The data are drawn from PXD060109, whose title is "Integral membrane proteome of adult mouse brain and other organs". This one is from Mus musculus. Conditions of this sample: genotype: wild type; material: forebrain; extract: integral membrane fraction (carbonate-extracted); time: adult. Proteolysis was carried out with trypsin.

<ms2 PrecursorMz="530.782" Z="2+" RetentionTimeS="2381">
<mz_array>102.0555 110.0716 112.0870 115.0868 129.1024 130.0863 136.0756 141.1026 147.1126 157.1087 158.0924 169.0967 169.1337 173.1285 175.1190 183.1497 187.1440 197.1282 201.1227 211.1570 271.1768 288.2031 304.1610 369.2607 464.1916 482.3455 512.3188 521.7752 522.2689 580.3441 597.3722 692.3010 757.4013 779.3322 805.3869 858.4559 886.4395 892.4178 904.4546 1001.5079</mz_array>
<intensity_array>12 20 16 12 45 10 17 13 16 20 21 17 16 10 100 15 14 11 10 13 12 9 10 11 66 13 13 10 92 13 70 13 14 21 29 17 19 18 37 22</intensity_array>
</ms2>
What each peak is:
y1+ 175.1190
y2+ 304.1610
y3+ 464.1916
y5+ 692.3010
y6+ 805.3869
y7+ 904.4546
b3+ 369.2607
b4+ 482.3455
b5+ 597.3722
b6+ 757.4013
b7+ 886.4395
y1-H2O+ 157.1087
y1-NH3+ 158.0924
b5-NH3+ 580.3441
p-H2O++ 521.7752
p-NH3++ 522.2689
imm(E) 102.0555
imm(R-NH3) 112.0870
ID: RVILDC(cam)ER (99%)
Elemental formula: C43H77N15O14S
Calculated monoisotopic mass: 1059.5495 Da
Intensity explained: 62%
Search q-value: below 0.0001
Measured neutral mass: 1059.549 Da
Order taken from the database: none